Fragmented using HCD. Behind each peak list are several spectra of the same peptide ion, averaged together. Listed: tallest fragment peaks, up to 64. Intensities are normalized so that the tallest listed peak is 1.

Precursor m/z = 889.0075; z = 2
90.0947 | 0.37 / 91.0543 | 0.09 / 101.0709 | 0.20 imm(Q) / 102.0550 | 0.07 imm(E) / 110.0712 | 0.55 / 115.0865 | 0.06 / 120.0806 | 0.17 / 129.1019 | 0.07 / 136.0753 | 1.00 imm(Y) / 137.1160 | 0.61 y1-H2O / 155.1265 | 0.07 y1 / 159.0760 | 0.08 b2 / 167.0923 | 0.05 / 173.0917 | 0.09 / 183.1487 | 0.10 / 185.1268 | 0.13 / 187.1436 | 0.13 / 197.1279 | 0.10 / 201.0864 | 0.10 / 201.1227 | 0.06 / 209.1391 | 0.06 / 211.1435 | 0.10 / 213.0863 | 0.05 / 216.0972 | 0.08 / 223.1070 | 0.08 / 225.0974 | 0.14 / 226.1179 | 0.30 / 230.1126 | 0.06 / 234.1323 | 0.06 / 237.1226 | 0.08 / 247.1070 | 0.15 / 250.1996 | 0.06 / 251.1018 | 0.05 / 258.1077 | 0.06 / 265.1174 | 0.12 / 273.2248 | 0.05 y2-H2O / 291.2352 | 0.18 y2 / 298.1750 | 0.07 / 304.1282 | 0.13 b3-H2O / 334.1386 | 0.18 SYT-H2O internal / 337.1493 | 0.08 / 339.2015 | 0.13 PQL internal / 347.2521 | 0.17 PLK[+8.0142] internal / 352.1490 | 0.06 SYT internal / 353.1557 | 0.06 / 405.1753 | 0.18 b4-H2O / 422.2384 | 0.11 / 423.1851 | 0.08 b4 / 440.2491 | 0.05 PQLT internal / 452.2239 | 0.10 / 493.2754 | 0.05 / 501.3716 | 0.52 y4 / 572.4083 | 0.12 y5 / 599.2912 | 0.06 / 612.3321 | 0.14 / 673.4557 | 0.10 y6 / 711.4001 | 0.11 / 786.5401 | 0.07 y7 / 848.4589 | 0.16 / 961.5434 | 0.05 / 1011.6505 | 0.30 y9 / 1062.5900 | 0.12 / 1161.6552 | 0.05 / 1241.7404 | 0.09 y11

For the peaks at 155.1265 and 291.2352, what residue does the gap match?
The distance between the peaks is 136.1087, which fits the residue mass of lysine (K) with a heavy SILAC label, 136.1092.

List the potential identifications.
ASYTLTEPQLTAPLK[+8.0142]K[+8.0142], almost certain